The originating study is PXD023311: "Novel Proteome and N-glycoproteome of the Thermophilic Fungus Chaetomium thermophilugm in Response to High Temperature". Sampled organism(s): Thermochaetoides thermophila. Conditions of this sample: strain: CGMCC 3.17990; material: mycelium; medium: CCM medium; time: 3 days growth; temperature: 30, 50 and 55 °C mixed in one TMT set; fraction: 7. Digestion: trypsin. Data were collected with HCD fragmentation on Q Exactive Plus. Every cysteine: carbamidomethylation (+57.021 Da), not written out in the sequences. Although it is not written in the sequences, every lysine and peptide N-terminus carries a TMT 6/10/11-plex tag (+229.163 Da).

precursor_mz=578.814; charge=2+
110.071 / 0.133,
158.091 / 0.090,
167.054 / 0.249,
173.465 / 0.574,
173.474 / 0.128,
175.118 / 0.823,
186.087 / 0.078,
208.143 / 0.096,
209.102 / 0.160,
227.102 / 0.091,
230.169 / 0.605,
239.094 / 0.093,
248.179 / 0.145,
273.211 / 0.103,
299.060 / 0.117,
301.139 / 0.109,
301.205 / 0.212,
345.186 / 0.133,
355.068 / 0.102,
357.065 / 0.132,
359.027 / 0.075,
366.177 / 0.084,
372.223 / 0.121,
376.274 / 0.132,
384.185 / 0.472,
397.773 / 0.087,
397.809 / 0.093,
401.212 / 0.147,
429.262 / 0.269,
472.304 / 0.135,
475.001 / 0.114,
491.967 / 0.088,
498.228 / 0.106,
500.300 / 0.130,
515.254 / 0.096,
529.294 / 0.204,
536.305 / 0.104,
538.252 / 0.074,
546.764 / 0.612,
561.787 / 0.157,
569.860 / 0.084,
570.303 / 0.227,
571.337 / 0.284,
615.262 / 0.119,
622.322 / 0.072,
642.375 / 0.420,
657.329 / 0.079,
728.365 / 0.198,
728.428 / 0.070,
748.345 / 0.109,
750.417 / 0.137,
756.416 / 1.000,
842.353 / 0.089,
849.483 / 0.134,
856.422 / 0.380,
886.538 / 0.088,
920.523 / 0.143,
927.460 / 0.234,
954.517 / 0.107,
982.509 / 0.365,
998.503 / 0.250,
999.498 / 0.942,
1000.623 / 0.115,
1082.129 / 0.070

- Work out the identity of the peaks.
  {"y1-NH3": 158.091, "y1": 175.118, "internal AN": 186.087, "internal PE": 227.102, "cleaved tag": 230.169, "a1": 273.211, "b1": 301.205, "y3-NH3": 384.185, "y3": 401.212, "b2": 429.262, "a3": 472.304, "y4-NH3": 498.228, "b3": 500.300, "y4": 515.254, "precursor-NH3²⁺": 570.303, "b4": 571.337, "b5": 642.375, "y6": 657.329, "y7": 728.365, "b6": 756.416, "y8": 856.422, "a8": 954.517, "b8": 982.509}

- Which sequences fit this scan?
  AQAAANPER
Posterior probability: 0.99

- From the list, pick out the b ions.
  b1, b2, b3, b4, b5, b6 and b8.

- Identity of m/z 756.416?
  m/z 756.416 corresponds to b6, i.e. the first 6 residues (AQAAAN), charge 1+.